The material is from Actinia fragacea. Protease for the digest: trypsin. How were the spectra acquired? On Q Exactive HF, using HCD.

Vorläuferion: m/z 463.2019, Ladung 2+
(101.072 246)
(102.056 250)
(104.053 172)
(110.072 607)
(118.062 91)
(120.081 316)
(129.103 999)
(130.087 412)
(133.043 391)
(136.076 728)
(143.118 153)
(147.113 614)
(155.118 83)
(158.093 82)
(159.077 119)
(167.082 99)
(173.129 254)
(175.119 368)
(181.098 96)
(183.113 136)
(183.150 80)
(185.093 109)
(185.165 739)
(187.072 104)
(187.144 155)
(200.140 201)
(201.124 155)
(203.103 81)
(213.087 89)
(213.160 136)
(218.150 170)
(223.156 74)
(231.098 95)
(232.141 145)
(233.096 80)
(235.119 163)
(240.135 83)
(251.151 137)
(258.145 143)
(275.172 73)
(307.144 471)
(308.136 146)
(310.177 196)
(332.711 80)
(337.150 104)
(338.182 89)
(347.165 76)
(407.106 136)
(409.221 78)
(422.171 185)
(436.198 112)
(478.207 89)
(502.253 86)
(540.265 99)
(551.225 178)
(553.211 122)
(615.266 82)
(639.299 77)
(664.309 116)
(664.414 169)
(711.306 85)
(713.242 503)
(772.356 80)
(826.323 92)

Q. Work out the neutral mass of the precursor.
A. Mass (neutral) 924.389 Da, computed as (m/z − 1.00728) × 2.

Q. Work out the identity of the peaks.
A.
147.113: y1
307.144: y2
422.171: y3
553.211: y4
713.242: y5
826.323: y6
213.160: b2
129.103: y1-H2O
130.087: y1-NH3
185.165: a2
407.106: int C[+57.0215]MD
104.053: immonium M
133.043: immonium C(cam)

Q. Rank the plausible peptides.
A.
* VIC[+57.0215]MDC[+57.0215]K (almost certain, 99%)